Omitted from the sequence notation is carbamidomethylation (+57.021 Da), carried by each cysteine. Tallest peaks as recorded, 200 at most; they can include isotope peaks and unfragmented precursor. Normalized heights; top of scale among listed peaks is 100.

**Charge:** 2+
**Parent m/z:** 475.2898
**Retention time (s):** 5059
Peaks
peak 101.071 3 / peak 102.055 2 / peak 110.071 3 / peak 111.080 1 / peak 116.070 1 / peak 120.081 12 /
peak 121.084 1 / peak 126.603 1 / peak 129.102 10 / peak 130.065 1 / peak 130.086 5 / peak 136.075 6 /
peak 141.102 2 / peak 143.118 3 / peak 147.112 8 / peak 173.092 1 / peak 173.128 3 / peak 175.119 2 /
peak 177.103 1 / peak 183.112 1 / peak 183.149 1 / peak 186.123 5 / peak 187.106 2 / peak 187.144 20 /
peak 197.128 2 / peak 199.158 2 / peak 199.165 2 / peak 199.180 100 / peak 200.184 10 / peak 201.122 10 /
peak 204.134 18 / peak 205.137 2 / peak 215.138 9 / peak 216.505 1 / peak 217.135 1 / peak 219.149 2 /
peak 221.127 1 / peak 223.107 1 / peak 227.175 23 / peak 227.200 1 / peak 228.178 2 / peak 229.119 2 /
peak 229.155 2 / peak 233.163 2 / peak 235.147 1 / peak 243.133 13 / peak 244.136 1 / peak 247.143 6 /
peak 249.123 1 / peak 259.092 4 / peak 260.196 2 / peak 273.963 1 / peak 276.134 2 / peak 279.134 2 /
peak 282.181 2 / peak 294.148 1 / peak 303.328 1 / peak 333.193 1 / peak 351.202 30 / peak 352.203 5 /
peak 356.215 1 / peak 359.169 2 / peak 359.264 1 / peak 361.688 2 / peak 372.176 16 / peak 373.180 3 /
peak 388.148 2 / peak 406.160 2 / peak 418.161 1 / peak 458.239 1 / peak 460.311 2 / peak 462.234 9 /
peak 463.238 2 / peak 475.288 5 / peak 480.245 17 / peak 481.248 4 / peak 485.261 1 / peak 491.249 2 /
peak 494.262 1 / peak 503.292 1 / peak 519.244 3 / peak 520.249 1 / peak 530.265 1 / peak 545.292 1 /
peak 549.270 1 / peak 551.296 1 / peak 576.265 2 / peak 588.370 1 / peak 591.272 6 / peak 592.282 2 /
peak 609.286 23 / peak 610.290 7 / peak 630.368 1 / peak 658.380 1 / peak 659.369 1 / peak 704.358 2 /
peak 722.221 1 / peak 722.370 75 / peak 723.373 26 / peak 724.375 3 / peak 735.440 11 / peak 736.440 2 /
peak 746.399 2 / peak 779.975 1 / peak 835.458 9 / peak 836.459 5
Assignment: TLFQTVLK (good)
Mods: none
Molecular formula: C45H76N10O12
Monoisotopic mass: 948.5644 Da
Mass error: +0.7 ppm
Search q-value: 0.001
Measured neutral mass: 948.565 Da
Peak annotations: 147.112 [y1]; 260.196 [y2]; 359.264 [y3]; 460.311 [y4]; 588.370 [y5]; 735.440 [y6]; 215.138 [b2]; 129.102 [y1-H2O]; 130.086 [y1-NH3]; 197.128 [b2-H2O]; 187.144 [a2]; 475.288 [prec 2+]; 101.071 [Q immonium]; 120.081 [F immonium]; 121.084 [F immonium iso1]; 736.440 [y6 iso1]

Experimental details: Peptides were generated by digestion with trypsin. Which fragmentation method? HCD.